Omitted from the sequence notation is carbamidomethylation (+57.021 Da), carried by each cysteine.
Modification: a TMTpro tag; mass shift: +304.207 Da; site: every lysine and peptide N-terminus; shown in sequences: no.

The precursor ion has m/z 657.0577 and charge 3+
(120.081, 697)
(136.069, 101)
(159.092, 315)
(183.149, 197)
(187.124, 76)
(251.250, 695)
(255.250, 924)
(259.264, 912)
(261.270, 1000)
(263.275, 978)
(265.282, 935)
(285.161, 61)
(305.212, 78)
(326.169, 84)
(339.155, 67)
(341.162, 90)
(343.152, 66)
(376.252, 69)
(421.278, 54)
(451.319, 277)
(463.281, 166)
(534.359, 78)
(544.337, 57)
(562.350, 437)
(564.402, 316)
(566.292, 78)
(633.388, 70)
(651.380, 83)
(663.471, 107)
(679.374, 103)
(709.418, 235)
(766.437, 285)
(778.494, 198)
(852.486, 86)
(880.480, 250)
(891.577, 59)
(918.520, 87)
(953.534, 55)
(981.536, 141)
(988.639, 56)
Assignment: ASVFGNTPLDVIK
Certainty: high, 99%
Modifications: only the fixed ones
Mass error: -1.4 ppm
Matched intensity: 36%
Bonds covered: 12 of 12
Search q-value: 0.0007
Identified fragments:
m/z 120.081: immonium F
m/z 305.212: whole tag
m/z 326.169: int(PLD)
m/z 376.252: b1
m/z 451.319: y1
m/z 463.281: b2
m/z 534.359: a3
m/z 544.337: b3-H2O
m/z 562.350: b3
m/z 564.402: y2
m/z 651.380: p-NH3+++
m/z 663.471: y3
m/z 709.418: b4
m/z 766.437: b5
m/z 778.494: y4
m/z 852.486: a6
m/z 880.480: b6
m/z 891.577: y5
m/z 953.534: a7
m/z 981.536: b7
m/z 988.639: y6

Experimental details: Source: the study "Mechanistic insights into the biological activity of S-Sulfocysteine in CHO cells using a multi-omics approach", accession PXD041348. Source organism: Cricetulus griseus. Sample details: run type: fraction series; strain: CHO-K1 GS; material: cells; extract: tryptic peptides, high pH reversed-phase fraction; fraction: fraction 4. Peptides were produced with trypsin as the protease. Acquisition was done on timsTOF Pro.